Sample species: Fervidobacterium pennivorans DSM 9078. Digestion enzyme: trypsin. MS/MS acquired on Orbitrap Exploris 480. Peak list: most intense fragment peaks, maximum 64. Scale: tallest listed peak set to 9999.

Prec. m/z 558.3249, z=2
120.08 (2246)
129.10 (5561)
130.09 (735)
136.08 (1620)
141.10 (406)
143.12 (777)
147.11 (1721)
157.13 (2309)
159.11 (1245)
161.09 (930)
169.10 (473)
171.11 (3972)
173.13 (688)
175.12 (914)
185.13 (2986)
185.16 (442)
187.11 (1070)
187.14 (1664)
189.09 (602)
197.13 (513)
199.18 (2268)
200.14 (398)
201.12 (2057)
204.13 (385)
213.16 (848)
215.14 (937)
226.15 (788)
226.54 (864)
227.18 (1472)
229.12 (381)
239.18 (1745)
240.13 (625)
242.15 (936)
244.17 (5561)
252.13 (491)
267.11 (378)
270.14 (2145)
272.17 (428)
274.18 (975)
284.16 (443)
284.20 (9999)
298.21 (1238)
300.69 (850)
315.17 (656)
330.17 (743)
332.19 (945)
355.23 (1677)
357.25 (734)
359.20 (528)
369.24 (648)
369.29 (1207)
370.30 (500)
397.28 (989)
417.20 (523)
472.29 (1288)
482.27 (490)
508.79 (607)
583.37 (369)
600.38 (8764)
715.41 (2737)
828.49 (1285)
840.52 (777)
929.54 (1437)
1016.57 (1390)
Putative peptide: VSTLDPTVRK
P(correct): 99%
Formula: C48H86N14O16
Calculated monoisotopic mass: 1114.6346 Da
Precursor mass error: +0.6 ppm
Organism: Fervidobacterium pennivorans
Neutral mass: 1114.635 Da
Residues the ladder does not order: P6-R9
Annotation:
  147.11 y1
  600.38 y5
  300.69 y5++
  715.41 y6
  828.49 y7
  929.54 y8
  1016.57 y9
  508.79 y9++
  187.11 b2
  129.10 y1-H2O
  130.09 y1-NH3
  169.10 b2-H2O
  270.14 b3-H2O
  159.11 a2
  330.17 int(TLD)
  417.20 int(STLD)